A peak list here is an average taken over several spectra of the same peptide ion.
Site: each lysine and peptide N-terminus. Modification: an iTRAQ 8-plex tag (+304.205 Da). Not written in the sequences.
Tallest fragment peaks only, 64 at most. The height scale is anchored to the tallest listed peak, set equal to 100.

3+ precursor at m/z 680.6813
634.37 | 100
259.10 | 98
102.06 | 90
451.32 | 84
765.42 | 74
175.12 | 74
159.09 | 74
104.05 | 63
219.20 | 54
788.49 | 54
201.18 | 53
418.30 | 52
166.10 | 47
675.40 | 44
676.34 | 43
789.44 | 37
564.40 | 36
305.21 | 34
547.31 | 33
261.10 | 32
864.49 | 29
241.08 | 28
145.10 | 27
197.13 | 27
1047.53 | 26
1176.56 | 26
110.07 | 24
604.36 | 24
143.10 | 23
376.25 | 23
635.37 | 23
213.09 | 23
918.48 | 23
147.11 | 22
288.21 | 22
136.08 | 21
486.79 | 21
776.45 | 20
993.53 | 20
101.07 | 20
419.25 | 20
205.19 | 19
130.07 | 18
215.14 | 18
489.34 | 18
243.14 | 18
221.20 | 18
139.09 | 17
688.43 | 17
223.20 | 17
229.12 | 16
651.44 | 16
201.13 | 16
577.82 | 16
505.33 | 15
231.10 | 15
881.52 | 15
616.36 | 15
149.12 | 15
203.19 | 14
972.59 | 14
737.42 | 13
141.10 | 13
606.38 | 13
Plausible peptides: {"LSEMVEEELEQMIR": "99%"}
Formula: C79[13C]7H146N21[15N]O30S2
Intensity explained: 43%
Bonds covered: 13 of 13
Ions assigned: 101.07 -> immonium Q, 102.06 -> immonium E, 104.05 -> immonium M, 175.12 -> y1, 288.21 -> y2, 305.21 -> tag ion, 418.30 -> b1, 419.25 -> y3, 505.33 -> b2, 547.31 -> y4, 606.38 -> a3, 616.36 -> b3-H2O, 634.37 -> b3, 635.37 -> b3 isotope, 676.34 -> y5, 737.42 -> a4, 765.42 -> b4, 789.44 -> y6, 864.49 -> b5, 918.48 -> y7, 993.53 -> b6, 1047.53 -> y8, 1176.56 -> y9

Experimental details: The sample originates from Escherichia coli. Fragmentation technique: HCD.